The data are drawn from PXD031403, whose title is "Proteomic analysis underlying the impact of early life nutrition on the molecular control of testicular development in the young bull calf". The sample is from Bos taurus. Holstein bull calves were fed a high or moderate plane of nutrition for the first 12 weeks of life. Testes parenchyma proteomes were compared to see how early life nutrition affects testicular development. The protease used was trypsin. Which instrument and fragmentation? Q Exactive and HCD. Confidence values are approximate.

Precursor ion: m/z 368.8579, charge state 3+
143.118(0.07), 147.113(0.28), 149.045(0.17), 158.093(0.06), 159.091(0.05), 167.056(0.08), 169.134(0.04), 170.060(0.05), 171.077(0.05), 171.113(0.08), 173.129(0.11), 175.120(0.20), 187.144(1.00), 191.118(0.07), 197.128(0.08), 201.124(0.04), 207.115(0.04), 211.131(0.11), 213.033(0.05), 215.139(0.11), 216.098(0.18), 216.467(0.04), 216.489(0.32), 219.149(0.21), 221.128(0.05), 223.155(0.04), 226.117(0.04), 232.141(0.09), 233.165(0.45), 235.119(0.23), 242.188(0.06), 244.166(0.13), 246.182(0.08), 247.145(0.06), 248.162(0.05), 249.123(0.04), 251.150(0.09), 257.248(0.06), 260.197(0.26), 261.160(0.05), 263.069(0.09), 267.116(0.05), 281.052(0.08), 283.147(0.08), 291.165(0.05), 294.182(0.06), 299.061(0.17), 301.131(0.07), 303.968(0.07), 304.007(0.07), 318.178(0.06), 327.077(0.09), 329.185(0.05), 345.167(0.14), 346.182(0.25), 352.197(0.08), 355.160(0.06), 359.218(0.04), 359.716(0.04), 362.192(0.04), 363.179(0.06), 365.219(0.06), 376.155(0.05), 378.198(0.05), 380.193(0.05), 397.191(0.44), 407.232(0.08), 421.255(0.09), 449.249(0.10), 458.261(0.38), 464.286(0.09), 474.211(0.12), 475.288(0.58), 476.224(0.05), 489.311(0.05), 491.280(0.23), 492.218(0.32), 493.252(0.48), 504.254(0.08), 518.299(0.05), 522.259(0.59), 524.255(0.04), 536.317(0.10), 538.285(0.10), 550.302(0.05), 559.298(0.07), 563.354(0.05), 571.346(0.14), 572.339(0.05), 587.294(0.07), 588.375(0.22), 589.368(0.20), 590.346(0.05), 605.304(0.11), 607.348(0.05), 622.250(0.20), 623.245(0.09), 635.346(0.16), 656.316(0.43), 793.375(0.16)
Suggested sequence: PTLHYFNGR
Confidence: firm, 99%
PTMs: none
Molecular formula: C51H73N15O13
Theoretical neutral mass: 1103.5512 Da
Precursor mass error: +0.6 ppm
Matched intensity: 20%
Bonds covered: 7 of 8
Matched peaks: 175.12 [y1]; 232.14 [y2]; 346.18 [y3]; 493.25 [y4]; 656.32 [y5]; 793.38 [y6]; 397.19 [y6++]; 504.25 [y8++]; 449.25 [b4]; 380.19 [b6++]; 158.09 [y1-NH3]; 476.22 [y4-NH3]; 294.18 [b3-H2O]; 171.11 [a2]; 421.26 [a4]; 363.18 [precursor-NH3+++]